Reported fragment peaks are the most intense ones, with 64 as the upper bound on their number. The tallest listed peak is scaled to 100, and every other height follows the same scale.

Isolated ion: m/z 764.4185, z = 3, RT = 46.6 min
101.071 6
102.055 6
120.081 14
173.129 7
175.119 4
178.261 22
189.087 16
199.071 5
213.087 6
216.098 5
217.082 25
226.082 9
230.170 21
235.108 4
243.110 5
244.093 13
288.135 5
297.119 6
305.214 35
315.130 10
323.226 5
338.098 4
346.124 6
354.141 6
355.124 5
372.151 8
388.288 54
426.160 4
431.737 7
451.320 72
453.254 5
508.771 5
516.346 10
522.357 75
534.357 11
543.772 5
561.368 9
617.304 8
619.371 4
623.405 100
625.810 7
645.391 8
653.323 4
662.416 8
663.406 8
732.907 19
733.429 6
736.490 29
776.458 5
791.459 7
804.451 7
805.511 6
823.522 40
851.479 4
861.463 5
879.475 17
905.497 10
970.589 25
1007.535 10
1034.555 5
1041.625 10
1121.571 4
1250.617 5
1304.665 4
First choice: SEETK[TMTpro]QNEAFSLTAK[TMTpro]
Posterior probability: 0.99
Mods: a TMTpro tag on K5 and a TMTpro tag on K15
Molecular formula: C87[13C]14H165N21[15N]4O34
Mass error: +1.5 ppm
Bonds covered: 12 of 14
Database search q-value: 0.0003
Source protein: Complement C3 (C3, P01027)
Organism: Mus musculus
Measured neutral mass: 2290.234 Da
Stretches of unproven order: S1-E2, T4-K5
Assignments:
101.071 imm. Q
102.055 imm. E
120.081 imm. F
189.087 a2+
199.071 b2-H2O+
216.098 internal-NE-CO
217.082 b2+
226.082 internal-NE-H2O
235.108 internal-FS
243.110 internal-QN
244.093 internal-NE
297.119 internal-NEA-H2O
305.214 intact tag
315.130 internal-NEA
346.124 b3+
354.141 internal-QNE-H2O
372.151 internal-QNE
451.320 y1+
516.346 internal-TK[TMTpro]-H2O
522.357 y2+
534.357 internal-TK[TMTpro]
561.368 internal-K[TMTpro]Q
617.304 b8-NH3++
623.405 y3+
625.810 b8++
662.416 internal-TK[TMTpro]Q
736.490 y4+
776.458 internal-TK[TMTpro]QN
791.459 internal-ETK[TMTpro]Q
804.451 internal-K[TMTpro]QNE
805.511 y5-H2O+
823.522 y5+
851.479 a5+
861.463 b5-H2O+
879.475 b5+
970.589 y6+
1007.535 b6+
1041.625 y7+
1121.571 b7+
1250.617 b8+

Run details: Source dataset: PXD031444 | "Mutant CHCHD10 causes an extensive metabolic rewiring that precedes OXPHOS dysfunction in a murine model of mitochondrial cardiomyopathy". Species of origin: Mus musculus. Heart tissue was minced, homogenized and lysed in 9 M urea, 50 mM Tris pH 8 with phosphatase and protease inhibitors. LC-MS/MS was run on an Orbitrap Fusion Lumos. Recorded for this sample: material: heart. Proteins were digested with trypsin. For these measurements the instrument was Orbitrap Fusion Lumos and fragmentation was done by HCD.